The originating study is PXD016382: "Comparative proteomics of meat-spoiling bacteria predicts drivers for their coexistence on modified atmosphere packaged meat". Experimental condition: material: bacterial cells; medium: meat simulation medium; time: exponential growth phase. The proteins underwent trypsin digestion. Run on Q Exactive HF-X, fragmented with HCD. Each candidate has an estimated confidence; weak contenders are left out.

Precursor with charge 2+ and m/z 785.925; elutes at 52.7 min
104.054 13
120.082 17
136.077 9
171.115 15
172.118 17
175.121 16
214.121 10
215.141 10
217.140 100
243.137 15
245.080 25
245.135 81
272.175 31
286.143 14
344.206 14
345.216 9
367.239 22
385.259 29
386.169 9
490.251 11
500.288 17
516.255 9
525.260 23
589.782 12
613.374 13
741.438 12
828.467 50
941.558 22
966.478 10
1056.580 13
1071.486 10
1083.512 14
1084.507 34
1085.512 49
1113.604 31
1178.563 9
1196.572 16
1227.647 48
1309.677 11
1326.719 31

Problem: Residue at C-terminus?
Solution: It is arginine (R).

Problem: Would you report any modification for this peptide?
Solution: None to report.

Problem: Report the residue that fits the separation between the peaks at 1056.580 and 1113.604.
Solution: A gap of 57.024 fits glycine (G), residue mass 57.021.

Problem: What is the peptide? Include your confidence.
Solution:
* MIVNGDISQIDLPR (99%)

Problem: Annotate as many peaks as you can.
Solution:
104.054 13 immonium M
120.082 17 ?
136.077 9 ?
171.115 15 ?
172.118 17 ?
175.121 16 y1
214.121 10 int. VN
215.141 10 ?
217.140 100 a2
243.137 15 ?
245.080 25 ?
245.135 81 b2
272.175 31 y2
286.143 14 int. GDI
344.206 14 b3
345.216 9 ?
367.239 22 ?
385.259 29 y3
386.169 9 int. VNGD
490.251 11 ?
500.288 17 y4
516.255 9 ?
525.260 23 ?
589.782 12 ?
613.374 13 y5
741.438 12 y6
828.467 50 y7
941.558 22 y8
966.478 10 ?
1056.580 13 y9
1071.486 10 ?
1083.512 14 ?
1084.507 34 ?
1085.512 49 ?
1113.604 31 y10
1178.563 9 ?
1196.572 16 ?
1227.647 48 y11
1309.677 11 ?
1326.719 31 y12

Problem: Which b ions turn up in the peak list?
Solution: b2 and b3.

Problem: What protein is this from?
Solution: PhoH-like protein (KII88_07820, A0AB35G1G3, Leuconostoc gelidum), residues 259 to 272 (other genes whose proteins hold it: 1).